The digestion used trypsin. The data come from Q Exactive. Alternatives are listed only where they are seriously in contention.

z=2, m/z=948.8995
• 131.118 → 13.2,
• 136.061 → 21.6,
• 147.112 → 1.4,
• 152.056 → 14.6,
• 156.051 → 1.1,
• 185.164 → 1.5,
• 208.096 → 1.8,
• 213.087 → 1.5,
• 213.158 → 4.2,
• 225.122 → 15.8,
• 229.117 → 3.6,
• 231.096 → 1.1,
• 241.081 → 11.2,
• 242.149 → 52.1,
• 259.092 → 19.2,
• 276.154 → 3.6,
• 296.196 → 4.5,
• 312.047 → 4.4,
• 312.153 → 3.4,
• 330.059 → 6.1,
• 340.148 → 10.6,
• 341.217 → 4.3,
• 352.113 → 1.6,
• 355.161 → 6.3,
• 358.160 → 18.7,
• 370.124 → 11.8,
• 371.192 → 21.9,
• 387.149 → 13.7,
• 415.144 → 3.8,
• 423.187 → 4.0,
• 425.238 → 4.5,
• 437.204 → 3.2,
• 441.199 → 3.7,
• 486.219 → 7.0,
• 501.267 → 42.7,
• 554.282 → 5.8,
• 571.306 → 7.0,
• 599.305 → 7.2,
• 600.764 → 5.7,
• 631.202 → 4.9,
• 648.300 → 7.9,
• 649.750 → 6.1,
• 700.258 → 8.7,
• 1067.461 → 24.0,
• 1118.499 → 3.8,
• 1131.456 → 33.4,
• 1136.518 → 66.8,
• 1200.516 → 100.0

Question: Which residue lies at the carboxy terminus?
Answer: It is lysine (K).

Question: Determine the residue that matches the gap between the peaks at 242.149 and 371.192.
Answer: Gap: 129.043 | Match: glutamate (E) | Residue mass: 129.043

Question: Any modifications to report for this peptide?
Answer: Yes. To report: phosphorylation on S7 and oxidation on M11.

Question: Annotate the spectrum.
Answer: 147.112 -> y1, 276.154 -> y2, 501.267 -> y4, 648.300 -> y5, 649.750 -> y10²⁺, 242.149 -> b2, 371.192 -> b3, 599.305 -> b5, 1200.516 -> y10-H3PO4, 600.764 -> y10-H3PO4²⁺, 225.122 -> b2-NH3, 571.306 -> a5, 229.117 -> int EV, 231.096 -> int EE-CO, 241.081 -> int EE-H2O, 259.092 -> int EE, 340.148 -> int EEV-H2O, 355.161 -> int PQE, 358.160 -> int EEV, 387.149 -> int QEE, 486.219 -> int QEEV

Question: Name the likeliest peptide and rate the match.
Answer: LQEEVPS(ph)EEQM(ox)PQEK
Probability: 99%